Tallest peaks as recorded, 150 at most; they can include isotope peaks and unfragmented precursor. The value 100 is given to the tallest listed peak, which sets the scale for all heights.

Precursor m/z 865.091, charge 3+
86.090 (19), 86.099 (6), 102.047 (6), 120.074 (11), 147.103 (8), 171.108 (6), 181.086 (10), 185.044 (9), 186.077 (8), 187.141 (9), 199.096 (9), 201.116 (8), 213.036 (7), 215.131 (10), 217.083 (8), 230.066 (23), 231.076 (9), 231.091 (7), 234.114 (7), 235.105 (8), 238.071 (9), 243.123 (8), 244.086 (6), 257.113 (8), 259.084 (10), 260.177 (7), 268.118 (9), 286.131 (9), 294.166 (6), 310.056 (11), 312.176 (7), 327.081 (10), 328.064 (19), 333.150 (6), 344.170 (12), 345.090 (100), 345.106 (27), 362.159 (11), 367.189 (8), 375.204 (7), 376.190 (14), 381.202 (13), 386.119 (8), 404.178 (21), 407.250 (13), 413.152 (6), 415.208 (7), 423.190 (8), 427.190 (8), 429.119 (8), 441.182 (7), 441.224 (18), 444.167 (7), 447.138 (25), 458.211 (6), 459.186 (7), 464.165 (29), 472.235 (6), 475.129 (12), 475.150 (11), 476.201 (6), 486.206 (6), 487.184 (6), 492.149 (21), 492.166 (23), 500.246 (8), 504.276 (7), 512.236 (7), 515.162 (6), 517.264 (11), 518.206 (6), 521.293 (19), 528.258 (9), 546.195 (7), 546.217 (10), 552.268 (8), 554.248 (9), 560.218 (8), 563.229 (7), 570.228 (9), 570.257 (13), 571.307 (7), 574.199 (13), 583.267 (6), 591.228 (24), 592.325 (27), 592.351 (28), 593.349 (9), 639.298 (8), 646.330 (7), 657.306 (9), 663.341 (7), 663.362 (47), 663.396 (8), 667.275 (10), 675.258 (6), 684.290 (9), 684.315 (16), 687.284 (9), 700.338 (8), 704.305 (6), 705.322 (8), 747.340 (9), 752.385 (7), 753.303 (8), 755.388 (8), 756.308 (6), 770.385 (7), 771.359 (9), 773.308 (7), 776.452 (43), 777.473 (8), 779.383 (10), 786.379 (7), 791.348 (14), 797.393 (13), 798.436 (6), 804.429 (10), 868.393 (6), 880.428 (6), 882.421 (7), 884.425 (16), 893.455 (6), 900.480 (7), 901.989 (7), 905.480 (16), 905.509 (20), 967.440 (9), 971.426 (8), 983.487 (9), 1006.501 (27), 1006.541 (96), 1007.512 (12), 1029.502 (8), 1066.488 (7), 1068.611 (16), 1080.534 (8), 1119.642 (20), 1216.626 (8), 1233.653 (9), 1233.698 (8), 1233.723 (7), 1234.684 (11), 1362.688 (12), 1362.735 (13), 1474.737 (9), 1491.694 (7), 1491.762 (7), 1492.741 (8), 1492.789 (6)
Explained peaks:
592.35: y5
663.40: y6 +A
776.45: y7 +I
905.51: y8 +E
1006.54: y9 +T
1119.64: y10 +I
1233.70: y11 +N
1362.74: y12 +E
1491.76: y13 +E
901.99: y16++ +PTL
345.11: b3 +DND
492.17: b4 +F
791.35: b7 +VLS
504.28: y4-NH3
1474.74: y13-NH3
893.46: y16-NH3++
475.15: b4-NH3
375.20: NFI internal
86.10: imm(L/I)
593.35: y5 isotope
Match: DNDFVLSPTLEENITEIAANFIK
Match probability: 90%
Modified residues: none; Calculated mass: 2592.2959 Da; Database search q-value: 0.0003; Protein: Proline--tRNA ligase (proS, P56124); Taxon: Helicobacter pylori; Neutral mass: 2592.251 Da; Order taken from the database: D1-D3, V5-S7, P8-L10, A19-K23

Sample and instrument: Sample details: organism: Helicobacter pylori. Protease used: trypsin.